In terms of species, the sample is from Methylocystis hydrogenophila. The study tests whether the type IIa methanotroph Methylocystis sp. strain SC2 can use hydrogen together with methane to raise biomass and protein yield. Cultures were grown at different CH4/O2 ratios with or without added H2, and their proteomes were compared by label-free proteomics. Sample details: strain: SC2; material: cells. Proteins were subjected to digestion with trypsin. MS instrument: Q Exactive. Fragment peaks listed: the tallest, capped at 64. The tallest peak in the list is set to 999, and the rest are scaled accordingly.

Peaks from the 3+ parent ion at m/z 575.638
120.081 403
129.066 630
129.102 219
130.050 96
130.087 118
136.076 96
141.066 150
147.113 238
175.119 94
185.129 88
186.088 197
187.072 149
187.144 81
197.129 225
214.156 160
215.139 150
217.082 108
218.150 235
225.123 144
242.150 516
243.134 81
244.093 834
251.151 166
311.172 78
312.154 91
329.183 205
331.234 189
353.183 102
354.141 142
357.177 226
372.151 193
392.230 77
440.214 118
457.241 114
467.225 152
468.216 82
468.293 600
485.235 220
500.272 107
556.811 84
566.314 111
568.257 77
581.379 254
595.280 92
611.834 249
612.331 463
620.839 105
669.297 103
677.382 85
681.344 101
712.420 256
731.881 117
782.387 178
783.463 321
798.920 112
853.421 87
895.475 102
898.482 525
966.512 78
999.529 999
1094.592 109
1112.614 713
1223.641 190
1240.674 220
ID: GAGGEIQLTDAMIHLAK
Probability: 99%
Modifications: none
Elemental formula: C74H125N21O24S
Monoisotopic mass: 1723.8927 Da
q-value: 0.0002
Residues whose order the peaks leave open: G1-A2, G4-E5
Peaks accounted for:
129.066  b2
129.102  y1-H2O
130.087  y1-NH3
147.113  y1
185.129  internal LA
186.088  b3
187.072  internal GE
187.144  internal LT-CO
197.129  internal LT-H2O
214.156  internal IQ-CO
215.139  internal LT
217.082  internal TD
218.150  y2
225.123  internal EI-H2O
242.150  internal IQ
243.134  internal EI
244.093  internal GGE
251.151  internal IH
331.234  y3
354.141  b5-H2O
357.177  internal GGEI
372.151  b5
392.230  y7^2
457.241  a6
467.225  b6-H2O
468.293  y4
485.235  b6
500.272  y9^2
556.811  y10^2
581.379  y5
595.280  b7-H2O
611.834  y11-H2O^2
612.331  y11-NH3^2
620.839  y11^2
677.382  y12^2
712.420  y6
783.463  y7
798.920  y15^2
898.482  y8
999.529  y9
1112.614  y10
1223.641  y11-NH3
1240.674  y11